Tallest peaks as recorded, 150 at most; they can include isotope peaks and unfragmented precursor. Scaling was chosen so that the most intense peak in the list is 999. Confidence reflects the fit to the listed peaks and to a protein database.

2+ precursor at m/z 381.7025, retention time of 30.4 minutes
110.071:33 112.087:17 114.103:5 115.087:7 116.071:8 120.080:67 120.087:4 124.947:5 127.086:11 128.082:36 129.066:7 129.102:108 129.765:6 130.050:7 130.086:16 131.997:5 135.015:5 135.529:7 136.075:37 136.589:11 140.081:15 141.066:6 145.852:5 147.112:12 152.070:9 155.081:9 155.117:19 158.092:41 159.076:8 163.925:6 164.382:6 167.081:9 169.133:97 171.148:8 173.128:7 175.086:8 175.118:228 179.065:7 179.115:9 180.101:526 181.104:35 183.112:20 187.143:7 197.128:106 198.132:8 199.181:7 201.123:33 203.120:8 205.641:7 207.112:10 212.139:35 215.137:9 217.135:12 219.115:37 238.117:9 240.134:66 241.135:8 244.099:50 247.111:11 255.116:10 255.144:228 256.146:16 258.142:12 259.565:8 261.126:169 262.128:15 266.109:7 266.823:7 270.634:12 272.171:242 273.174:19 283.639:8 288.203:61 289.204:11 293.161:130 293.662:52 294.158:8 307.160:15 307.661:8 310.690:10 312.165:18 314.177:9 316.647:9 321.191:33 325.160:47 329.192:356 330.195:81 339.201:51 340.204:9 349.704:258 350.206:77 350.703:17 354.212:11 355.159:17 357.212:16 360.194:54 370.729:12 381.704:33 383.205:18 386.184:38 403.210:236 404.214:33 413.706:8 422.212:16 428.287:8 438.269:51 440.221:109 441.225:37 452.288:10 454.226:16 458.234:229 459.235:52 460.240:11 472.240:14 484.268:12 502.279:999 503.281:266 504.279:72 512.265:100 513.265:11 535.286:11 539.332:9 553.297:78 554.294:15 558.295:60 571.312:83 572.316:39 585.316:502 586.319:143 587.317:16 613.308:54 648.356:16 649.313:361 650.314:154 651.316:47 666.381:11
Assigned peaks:
y4	502.279
y5-CH4SO	585.316
y5	649.313
y4 iso1	503.281
parent-CH4SO^2+	349.704
y2	272.171
y3	403.210
y1	175.118
y2-NH3	255.144
b2	261.126
y5 iso1	650.314
y5-CH4SO iso1	586.319
y5-CH4SO^2+	293.161
b2-CH4SO	197.128
parent-CH4SO^2+ iso1	350.206
b3	360.194
y5-CH4SO^2+ iso1	293.662
y5 iso2	651.316
y5^2+	325.160
y1-NH3	158.092
y3-NH3	386.184
int. M(ox)V-CO	219.115
y3 iso1	404.214
parent^2+	381.704
y2 iso1	273.174
R-NH3 immonium	112.087
y2-NH3 iso1	256.146
y5-CH4SO iso2	587.317
b2 iso1	262.128
y4-H2O	484.268
int. M(ox)V	247.111
y5-NH3^2+	316.647
b2-CH4SO iso1	198.132
Best candidate: IM(ox)VMPR
Conf.: high, 99%
Not ruled out: n/a
Theoretical neutral mass: 761.3928 Da
Intensity explained: 57%
Cleavages seen: 5 of 5
From protein: Ubiquitin carboxyl-terminal hydrolase 7 (USP7, Q93009)
Location: 99-104
Taxon: Homo sapiens
Measured neutral mass: 761.390 Da
Order not shown by the fragments: none

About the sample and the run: The biological material was derived from Homo sapiens. Enzymatic digestion was performed using trypsin. Fragmentation = HCD.